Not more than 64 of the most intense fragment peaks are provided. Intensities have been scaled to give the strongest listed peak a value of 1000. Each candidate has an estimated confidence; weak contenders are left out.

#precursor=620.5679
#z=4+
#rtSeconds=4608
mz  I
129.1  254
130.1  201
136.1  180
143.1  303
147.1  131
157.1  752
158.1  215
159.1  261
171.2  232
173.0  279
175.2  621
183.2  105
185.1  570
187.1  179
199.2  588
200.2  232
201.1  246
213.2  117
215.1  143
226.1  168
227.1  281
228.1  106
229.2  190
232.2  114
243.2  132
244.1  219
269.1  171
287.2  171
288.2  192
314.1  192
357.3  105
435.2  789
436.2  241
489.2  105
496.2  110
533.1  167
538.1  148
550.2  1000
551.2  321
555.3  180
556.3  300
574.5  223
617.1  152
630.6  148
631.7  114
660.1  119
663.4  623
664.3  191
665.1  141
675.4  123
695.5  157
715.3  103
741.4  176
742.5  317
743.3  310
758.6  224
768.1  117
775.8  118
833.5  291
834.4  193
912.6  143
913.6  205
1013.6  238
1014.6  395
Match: AIENPKDHLELGESLGLIDMER (high)
Chemical formula: C106H175N29O37S | Calculated monoisotopic mass: 2478.2424 Da | Precursor mass error: +0.0 ppm | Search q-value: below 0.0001 | Protein match: Serine--tRNA ligase (serS, A0R638) | Protein's organism: Mycolicibacterium smegmatis | Observed mass: 2478.242 Da | Order not shown by the fragments: A1-I2, N4-E10, L11-L15, G16-L17, M20-E21
Assigned peaks:
  175.2 y1
  435.2 y3
  550.2 y4
  663.4 y5
  833.5 y7
  185.1 b2
  314.1 b3
  574.5 b10(2+)
  287.2 y2-NH3
  758.6 b14-H2O(2+)
  157.1 a2 or y1-H2O
  436.2 y3 isotope
  551.2 y4 isotope
  664.3 y5 isotope
  834.4 y7 isotope

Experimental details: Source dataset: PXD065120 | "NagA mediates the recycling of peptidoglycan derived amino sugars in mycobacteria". Source species: Mycolicibacterium smegmatis. Conditions of this sample: material: whole cells; medium: Middlebrook 7H9; time: mid-exponential phase (OD600 0.8); genotype: wild type. The protease here was trypsin. MS/MS acquired on Orbitrap Fusion. Low-resolution MS/MS; allow 0.5 m/z on fragment masses.